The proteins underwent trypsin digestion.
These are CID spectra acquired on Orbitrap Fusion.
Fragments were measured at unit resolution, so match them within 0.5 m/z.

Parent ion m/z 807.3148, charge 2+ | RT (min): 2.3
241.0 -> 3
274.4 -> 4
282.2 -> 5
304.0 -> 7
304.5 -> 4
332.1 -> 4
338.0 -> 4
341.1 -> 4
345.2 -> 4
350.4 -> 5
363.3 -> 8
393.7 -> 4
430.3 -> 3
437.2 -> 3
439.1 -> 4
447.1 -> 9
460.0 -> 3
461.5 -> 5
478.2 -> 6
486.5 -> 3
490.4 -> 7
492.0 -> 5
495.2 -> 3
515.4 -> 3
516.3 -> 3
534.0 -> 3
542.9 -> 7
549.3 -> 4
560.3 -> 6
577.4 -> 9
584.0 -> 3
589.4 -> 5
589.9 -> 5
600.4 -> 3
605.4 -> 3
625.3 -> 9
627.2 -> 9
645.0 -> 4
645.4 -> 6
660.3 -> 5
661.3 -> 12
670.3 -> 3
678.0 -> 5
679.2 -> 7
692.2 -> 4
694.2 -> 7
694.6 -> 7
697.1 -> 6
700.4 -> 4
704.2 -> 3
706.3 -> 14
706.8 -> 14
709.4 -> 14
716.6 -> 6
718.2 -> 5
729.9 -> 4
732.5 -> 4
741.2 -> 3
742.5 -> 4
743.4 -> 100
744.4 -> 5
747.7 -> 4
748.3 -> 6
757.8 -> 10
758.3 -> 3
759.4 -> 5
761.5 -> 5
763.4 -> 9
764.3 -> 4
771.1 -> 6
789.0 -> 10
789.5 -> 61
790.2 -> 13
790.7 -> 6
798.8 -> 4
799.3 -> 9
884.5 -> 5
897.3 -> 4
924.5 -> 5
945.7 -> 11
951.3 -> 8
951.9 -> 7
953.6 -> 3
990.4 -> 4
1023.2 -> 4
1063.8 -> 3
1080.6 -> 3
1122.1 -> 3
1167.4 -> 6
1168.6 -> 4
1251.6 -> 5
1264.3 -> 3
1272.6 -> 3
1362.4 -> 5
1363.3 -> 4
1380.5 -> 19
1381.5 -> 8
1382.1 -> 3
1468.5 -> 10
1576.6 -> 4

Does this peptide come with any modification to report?
Negative.

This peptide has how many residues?
14 residues in total.

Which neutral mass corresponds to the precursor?
Evaluating 2 × (m/z − 1.00728) gives 1612.615 Da.

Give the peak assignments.
363.3 -> y3, 694.2 -> y6, 951.3 -> y8, 1080.6 -> y9, 1167.4 -> y10, 706.8 -> y12++, 332.1 -> b3, 447.1 -> b4, 534.0 -> b5, 1251.6 -> b11, 1380.5 -> b12, 345.2 -> y3-H2O, 990.4 -> b9-NH3, 1362.4 -> b12-H2O, 304.0 -> a3, 799.3 -> precursor-NH3++, 1168.6 -> y10 isotope, 1381.5 -> b12 isotope

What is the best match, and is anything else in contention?
SDEDSEEKSDEESK [99%]

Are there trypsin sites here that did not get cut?
missed=1; after K8.

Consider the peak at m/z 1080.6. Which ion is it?
The signal at m/z 1080.6 is annotated y9: the last 9 residues (EEKSDEESK), charge 1+.

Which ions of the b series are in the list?
b3, b4, b5, b11 and b12.